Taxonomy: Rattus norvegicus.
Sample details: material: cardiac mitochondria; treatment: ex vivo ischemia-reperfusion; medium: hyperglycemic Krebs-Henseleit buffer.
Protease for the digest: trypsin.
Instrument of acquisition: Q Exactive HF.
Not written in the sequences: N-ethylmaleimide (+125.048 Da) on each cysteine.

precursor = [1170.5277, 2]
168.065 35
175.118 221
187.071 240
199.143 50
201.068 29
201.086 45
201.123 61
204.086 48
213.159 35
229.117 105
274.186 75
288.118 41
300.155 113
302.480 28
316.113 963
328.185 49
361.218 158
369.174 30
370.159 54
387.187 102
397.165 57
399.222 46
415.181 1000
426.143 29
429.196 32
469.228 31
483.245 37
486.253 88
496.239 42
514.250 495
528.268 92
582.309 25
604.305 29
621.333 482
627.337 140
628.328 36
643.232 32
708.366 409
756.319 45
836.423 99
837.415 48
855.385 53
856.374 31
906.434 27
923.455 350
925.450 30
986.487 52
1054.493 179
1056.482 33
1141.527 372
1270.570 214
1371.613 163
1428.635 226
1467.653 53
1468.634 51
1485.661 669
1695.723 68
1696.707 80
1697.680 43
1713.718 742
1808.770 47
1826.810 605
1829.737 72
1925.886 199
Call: DAEVVLCGGTESMSQSPYSVR
Posterior probability: 99%
Modifications: only the fixed ones
Chemical formula: C97H154N26O37S2
Calculated mass: 2339.0410 Da
Intensity explained: 87%
Bond coverage: 18 of 20
Protein match: 3-ketoacyl-CoA thiolase, mitochondrial (Acaa2, P13437)
Location: 110-130
Organism: Rattus norvegicus
Observed mass: 2339.041 Da
Order taken from the database: D1-A2, P17-Y18
Interpreted peaks: y1 (175.118); b2 (187.071); int(VV) (199.143); int(AE) (201.086); int(EV-CO) (201.123); int(VL) (213.159); int(EV) (229.117); y2 (274.186); a3 (288.118); int(AEV) (300.155); b3 (316.113); int(EVV) (328.185); y3 (361.218); a4 (387.187); int(AEVV) (399.222); b4 (415.181); a5 (486.253); b5-H2O (496.239); b5 (514.250); y5-NH3 (604.305); y5 (621.333); b6 (627.337); y6 (708.366); y7 (836.423); b7 (855.385); y8-NH3 (906.434); y8 (923.455); y9 (1054.493); y10 (1141.527); y11 (1270.570); y12 (1371.613); y13 (1428.635); y14-H2O (1467.653); y14-NH3 (1468.634); y14 (1485.661); y15 (1713.718); y16 (1826.810)